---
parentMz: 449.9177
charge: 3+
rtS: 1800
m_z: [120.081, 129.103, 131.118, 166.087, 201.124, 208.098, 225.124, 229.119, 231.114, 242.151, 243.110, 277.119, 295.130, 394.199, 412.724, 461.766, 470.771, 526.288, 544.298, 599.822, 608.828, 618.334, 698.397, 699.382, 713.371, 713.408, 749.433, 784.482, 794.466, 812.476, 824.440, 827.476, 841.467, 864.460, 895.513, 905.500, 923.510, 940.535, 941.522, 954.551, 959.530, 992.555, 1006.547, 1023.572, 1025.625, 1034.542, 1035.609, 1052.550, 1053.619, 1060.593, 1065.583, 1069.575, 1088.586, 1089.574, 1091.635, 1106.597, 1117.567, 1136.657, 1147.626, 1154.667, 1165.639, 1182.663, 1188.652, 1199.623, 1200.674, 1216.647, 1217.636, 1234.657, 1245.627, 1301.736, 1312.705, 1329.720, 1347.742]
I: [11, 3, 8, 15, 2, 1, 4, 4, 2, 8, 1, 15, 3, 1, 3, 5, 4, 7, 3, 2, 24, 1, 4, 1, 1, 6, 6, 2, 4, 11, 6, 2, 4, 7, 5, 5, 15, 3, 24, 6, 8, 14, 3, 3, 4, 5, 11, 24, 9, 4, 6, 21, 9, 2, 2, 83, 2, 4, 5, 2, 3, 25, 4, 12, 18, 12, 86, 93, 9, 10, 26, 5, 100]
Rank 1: IQNKDRAKVEF [near certain]
Modifications: none; Chemical formula: C59H98N18O18; Monoisotopic mass: 1346.7306 Da; Error: +0.5 ppm; Backbone bonds with an ion: 8 of 10; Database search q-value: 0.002; Source protein: SERPINE1 mRNA-binding protein 1 (SERBP1, Q8NC51)
Peak identities: 120.081 imm F, 166.087 y1+, 201.124 internal VE-CO, 225.124 b2-NH3+, 229.119 internal VE, 242.151 b2+, 243.110 internal QN, 277.119 y2-H2O+, 295.130 y2+, 394.199 y3+, 608.828 y10-H2O++, 749.433 y6+, 864.460 y7+, 954.551 b8+, 992.555 y8+, 1025.625 a9+, 1035.609 b9-H2O+, 1053.619 b9+, 1088.586 y9-H2O+, 1089.574 y9-NH3+, 1106.597 y9+, 1154.667 a10+, 1165.639 b10-NH3+, 1182.663 b10+, 1216.647 y10-H2O+, 1217.636 y10-NH3+, 1234.657 y10+, 1347.742 precursor+

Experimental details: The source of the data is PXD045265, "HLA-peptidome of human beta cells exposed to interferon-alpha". organism=Homo sapiens. Recorded for this sample: strain: ECN90 beta-cell line; material: pancreatic beta cells; treatment: interferon-alpha; fraction: odd HPLC fractions pool. The analysis was done without digesting the sample with a protease. Instrument for these spectra: Q Exactive HF.